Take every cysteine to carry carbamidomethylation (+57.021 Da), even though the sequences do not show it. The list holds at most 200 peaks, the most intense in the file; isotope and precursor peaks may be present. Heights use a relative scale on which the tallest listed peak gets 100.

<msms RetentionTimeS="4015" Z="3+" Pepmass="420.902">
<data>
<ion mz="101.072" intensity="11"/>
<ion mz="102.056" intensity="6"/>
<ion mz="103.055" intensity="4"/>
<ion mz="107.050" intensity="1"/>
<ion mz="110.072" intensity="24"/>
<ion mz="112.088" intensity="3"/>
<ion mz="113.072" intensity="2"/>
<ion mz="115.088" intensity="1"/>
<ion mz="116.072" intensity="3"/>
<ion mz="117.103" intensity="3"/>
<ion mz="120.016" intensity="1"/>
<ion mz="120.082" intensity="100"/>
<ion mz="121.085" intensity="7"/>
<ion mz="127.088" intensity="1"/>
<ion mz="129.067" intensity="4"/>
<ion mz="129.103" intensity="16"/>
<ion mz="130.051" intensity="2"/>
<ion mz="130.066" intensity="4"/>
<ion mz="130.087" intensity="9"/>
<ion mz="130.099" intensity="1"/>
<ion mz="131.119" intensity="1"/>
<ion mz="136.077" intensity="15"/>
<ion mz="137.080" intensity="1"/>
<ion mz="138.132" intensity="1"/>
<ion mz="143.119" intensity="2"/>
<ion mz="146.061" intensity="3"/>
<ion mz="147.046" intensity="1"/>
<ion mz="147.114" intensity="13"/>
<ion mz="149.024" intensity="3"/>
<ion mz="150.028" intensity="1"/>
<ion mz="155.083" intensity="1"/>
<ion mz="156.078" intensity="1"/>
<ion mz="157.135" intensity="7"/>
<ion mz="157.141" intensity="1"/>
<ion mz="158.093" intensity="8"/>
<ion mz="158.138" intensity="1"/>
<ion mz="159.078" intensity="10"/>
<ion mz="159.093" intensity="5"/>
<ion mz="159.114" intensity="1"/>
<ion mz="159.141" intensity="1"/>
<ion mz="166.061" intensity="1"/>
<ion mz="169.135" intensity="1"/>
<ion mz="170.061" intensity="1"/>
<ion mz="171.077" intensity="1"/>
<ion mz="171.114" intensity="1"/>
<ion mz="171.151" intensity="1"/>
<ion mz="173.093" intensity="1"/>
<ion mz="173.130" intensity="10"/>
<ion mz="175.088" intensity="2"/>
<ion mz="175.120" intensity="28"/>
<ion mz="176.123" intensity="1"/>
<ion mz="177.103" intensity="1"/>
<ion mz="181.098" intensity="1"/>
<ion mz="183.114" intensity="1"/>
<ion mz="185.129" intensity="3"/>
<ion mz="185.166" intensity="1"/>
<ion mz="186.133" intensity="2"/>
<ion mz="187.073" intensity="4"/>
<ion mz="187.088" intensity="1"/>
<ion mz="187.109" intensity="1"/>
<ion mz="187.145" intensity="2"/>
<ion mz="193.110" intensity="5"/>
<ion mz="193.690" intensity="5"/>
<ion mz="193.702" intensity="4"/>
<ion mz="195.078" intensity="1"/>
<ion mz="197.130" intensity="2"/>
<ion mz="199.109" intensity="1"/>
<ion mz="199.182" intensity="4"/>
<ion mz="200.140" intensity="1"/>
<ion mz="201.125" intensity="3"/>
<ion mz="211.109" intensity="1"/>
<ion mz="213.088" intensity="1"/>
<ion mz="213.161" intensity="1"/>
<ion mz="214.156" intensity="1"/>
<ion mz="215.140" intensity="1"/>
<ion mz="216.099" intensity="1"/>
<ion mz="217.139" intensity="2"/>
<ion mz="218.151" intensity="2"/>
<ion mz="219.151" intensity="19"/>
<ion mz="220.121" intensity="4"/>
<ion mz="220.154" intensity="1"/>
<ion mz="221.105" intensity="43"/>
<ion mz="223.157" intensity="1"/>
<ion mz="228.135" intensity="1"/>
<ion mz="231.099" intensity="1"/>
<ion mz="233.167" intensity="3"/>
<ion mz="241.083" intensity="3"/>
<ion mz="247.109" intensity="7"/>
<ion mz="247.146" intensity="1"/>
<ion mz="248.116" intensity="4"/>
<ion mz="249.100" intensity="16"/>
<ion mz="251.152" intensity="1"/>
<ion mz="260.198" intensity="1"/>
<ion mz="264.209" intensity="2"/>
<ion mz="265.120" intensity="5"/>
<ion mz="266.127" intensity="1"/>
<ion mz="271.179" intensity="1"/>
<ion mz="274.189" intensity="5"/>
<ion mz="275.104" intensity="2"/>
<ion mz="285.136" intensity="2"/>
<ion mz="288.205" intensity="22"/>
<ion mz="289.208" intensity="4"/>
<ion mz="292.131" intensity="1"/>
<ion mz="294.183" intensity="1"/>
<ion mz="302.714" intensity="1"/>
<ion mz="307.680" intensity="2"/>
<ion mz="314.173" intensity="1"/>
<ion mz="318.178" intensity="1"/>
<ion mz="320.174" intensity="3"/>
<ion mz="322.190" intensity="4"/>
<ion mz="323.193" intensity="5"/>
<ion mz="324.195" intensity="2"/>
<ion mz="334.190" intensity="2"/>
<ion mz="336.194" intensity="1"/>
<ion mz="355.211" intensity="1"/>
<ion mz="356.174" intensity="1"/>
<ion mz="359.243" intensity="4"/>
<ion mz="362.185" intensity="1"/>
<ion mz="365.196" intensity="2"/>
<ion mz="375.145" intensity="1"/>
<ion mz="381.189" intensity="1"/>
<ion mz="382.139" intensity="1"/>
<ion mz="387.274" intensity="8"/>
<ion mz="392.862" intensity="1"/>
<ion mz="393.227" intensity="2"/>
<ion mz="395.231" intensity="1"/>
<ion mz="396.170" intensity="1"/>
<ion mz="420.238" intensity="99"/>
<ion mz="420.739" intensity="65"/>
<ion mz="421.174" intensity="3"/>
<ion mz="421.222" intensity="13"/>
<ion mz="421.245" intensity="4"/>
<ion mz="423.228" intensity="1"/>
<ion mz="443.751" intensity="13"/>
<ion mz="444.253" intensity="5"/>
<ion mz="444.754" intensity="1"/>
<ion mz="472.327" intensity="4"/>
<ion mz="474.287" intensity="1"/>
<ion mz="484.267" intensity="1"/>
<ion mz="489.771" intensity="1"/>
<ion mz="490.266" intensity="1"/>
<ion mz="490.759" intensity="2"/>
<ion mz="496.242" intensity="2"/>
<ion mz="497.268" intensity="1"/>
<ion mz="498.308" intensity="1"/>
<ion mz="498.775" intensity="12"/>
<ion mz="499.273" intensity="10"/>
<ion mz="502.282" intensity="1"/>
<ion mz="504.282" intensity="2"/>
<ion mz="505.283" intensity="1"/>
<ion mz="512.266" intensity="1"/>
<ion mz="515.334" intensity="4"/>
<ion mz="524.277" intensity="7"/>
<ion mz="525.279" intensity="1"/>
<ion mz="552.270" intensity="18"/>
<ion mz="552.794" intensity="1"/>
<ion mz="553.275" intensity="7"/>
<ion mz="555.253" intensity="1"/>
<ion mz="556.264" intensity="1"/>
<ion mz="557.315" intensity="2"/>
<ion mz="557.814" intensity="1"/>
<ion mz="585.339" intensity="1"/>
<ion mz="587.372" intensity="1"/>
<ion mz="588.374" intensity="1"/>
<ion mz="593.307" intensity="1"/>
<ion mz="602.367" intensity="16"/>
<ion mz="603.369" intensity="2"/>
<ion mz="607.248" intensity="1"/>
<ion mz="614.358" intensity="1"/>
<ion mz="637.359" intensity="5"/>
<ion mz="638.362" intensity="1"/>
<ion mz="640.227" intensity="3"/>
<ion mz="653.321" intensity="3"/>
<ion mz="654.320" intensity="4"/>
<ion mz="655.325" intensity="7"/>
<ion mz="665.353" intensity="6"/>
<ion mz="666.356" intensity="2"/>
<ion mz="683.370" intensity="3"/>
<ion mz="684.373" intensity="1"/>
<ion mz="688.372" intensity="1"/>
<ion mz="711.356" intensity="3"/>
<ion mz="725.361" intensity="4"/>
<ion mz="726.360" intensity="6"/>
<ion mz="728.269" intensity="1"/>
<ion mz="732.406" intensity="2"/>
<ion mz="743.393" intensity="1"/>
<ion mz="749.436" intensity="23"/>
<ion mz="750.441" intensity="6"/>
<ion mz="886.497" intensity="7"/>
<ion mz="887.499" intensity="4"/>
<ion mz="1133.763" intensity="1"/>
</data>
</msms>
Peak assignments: 101.07 is Imm-Q, 110.07 is Imm-H, 112.09 is Imm-R-NH3, 120.08 is Imm-F, 121.09 is Imm-F isotope, 158.09 is y1-NH3, 175.12 is y1, 176.12 is y1 isotope, 185.17 is internal-IV-CO, 200.14 is internal-VQ-CO, 213.16 is internal-IV, 216.10 is internal-SQ, 219.15 is a2, 220.15 is a2 isotope, 228.14 is internal-VQ, 247.15 is b2, 266.13 is internal-QH, 274.19 is y2, 285.14 is internal-HF, 365.20 is internal-VQH, 387.27 is y3, 443.75 is y7^2+, 444.25 is y7^2+ isotope, 444.75 is y7^2+ 2nd isotope, 484.27 is a4, 498.31 is y4-NH3, 498.78 is y8-H2O^2+, 499.27 is y8-H2O^2+ isotope, 512.27 is b4, 515.33 is y4, 557.32 is y9^2+, 557.81 is y9^2+ isotope, 585.34 is y5-NH3, 602.37 is y5, 603.37 is y5 isotope, 732.41 is y6-NH3, 749.44 is y6, 750.44 is y6 isotope, 886.50 is y7, 887.50 is y7 isotope
Possible peptides:
- FVQHFSQIVR: confident, 99%
Neutral mass: 1259.684 Da
Residues whose order the peaks leave open: none

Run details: Source organism: Homo sapiens. Sample details: material: saliva; clinical group: healthy; fraction: 6. For these spectra the fragmentation method was HCD.